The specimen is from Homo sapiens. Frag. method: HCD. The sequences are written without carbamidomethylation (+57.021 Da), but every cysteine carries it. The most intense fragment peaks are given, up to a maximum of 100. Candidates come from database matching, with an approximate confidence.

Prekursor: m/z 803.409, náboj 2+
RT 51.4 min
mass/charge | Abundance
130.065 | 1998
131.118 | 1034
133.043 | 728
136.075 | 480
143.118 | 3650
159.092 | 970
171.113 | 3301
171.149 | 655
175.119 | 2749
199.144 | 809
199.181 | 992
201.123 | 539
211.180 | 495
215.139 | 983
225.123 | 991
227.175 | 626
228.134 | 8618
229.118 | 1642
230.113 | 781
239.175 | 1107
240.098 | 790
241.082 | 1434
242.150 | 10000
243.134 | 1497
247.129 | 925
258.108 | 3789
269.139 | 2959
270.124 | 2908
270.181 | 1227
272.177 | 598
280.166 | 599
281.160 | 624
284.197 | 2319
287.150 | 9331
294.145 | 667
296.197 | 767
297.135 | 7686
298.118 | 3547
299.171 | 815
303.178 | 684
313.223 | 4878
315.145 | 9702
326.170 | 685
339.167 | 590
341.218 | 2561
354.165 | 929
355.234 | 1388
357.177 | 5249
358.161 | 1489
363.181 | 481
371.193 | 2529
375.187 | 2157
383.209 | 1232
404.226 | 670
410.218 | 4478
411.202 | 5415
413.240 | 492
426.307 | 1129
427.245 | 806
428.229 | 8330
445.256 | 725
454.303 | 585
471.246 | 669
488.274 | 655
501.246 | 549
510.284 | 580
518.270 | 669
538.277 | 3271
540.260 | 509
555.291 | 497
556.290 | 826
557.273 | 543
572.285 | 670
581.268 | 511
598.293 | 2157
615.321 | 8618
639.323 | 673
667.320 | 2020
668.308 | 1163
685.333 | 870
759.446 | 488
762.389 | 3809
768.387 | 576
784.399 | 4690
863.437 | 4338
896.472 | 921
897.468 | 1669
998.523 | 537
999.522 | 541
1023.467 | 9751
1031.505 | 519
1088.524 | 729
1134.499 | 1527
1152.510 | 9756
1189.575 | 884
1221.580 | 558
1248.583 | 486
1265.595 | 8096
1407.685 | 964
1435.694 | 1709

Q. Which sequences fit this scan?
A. AVGLLECTFPNTGAR
Certainty: 99%

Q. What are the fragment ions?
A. 133.043 [imm(C(cam))], 143.118 [a2], 171.113 [b2], 175.119 [y1], 228.134 [b3], 230.113 [TGA internal], 270.181 [VGL internal], 284.197 [GLL internal], 303.178 [y3], 313.223 [a4], 341.218 [b4], 404.226 [y4], 413.240 [GLLE internal], 426.307 [a5], 454.303 [b5], 501.246 [y5-NH3], 518.270 [y5], 598.293 [y6-NH3], 615.321 [y6], 762.389 [y7], 863.437 [y8], 1023.467 [y9], 1134.499 [y10-H2O], 1152.510 [y10], 1265.595 [y11], 1435.694 [y13]

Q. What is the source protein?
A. Protein transport protein Sec23A (SEC23A, Q15436), residues 271 to 285.